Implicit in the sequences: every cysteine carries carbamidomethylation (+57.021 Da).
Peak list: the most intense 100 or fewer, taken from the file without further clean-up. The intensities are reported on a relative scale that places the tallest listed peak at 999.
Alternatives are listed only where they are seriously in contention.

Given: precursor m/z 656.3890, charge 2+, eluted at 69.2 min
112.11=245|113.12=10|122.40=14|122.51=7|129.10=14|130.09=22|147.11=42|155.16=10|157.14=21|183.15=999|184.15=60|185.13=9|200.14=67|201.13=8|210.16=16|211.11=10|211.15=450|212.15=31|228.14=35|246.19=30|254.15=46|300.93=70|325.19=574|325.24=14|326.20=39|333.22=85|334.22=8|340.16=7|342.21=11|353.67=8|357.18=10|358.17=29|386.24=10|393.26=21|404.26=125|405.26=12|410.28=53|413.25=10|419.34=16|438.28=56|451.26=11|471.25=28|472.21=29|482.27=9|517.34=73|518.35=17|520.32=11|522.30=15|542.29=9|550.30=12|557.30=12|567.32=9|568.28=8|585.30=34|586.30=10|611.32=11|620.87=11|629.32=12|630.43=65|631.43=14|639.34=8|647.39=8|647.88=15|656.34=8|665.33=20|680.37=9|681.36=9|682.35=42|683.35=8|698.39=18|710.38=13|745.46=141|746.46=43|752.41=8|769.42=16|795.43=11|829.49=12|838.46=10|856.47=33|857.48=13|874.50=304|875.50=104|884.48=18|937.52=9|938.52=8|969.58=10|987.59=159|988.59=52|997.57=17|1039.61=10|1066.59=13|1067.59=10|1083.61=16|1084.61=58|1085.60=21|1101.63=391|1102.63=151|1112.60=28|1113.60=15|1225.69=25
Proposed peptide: [+26.0157]-ALNIEDIIASVK [40%]
Precursor neutral mass: 1310.763 Da
Peak identities: 129.10 y1-H2O+, 130.09 y1-NH3+, 147.11 y1+, 157.14 int. IA-CO, 183.15 a2+, 184.15 a2+ iso1, 185.13 int. IA, 200.14 int. LN-CO, 211.15 b2+, 212.15 b2+ iso1, 228.14 int. LN, 246.19 y2+, 325.19 b3+, 326.20 b3+ iso1, 333.22 y3+, 334.22 y3+ iso1, 340.16 int. IED-H2O, 342.21 int. DII, 357.18 int. NIE, 358.17 int. IED, 386.24 y4-H2O+, 404.26 y4+, 405.26 y4+ iso1, 410.28 a4+, 413.25 int. DIIA, 438.28 b4+, 471.25 int. IEDI, 472.21 int. NIED, 517.34 y5+, 518.35 y5+ iso1, 550.30 b5-NH3+, 567.32 b5+, 630.43 y6+, 631.43 y6+ iso1, 647.39 p-H2O++, 647.88 p-NH3++, 665.33 b6-NH3+, 682.35 b6+, 683.35 b6+ iso1, 745.46 y7+, 746.46 y7+ iso1, 795.43 b7+, 874.50 y8+, 875.50 y8+ iso1, 969.58 y9-H2O+, 987.59 y9+, 988.59 y9+ iso1, 1066.59 b10+, 1067.59 b10+ iso1, 1083.61 y10-H2O+, 1084.61 y10-NH3+, 1085.60 y10-NH3+ iso1, 1101.63 y10+, 1102.63 y10+ iso1

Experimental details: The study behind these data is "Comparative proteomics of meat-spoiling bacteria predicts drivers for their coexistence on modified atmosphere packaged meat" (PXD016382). Recorded for this sample: material: bacterial cells; medium: meat simulation medium; time: exponential growth phase. The enzyme used for digestion was trypsin. How were the spectra acquired? On Q Exactive HF-X, using HCD.